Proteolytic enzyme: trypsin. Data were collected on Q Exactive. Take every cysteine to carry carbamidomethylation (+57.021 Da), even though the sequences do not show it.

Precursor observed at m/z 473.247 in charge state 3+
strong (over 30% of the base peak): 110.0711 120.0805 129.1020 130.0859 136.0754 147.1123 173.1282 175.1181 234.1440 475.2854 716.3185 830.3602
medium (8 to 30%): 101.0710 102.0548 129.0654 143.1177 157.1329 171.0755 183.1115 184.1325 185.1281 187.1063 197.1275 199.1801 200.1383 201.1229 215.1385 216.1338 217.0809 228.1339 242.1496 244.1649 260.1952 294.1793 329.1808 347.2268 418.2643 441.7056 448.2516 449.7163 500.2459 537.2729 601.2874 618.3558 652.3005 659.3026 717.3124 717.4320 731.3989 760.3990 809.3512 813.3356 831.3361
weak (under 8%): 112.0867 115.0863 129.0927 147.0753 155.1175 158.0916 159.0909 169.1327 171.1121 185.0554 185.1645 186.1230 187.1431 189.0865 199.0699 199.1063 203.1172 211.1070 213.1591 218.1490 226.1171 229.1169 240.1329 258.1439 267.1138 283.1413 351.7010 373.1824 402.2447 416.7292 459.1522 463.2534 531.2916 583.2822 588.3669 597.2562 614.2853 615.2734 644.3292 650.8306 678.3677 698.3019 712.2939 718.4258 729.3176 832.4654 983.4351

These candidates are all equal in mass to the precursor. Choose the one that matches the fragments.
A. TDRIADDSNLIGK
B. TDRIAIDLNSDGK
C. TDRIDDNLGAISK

C, peptide TDRIDDNLGAISK. Matched ions (b and y): 3 for A, 3 for B and 11 for C.

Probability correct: 0.99
Fragment matches: {"imm(R-NH3)": 112.0867, "y1-H2O": 129.1020, "y1-NH3": 130.0859, "y1": 147.1123, "a2": 189.0865, "b2-H2O": 199.0699, "y4-NH3++": 201.1229, "y2-H2O": 216.1338, "b2": 217.0809, "y2": 234.1440, "internal-LGA": 242.1496, "internal-GAIS": 329.1808, "y3": 347.2268, "b3": 373.1824, "y4": 418.2643, "y5": 475.2854, "internal-DRID": 500.2459, "b5-H2O": 583.2822, "y6": 588.3669, "b5": 601.2874, "b6-H2O": 698.3019, "b6": 716.3185, "b7-NH3": 813.3356, "b7": 830.3602, "b9-NH3": 983.4351}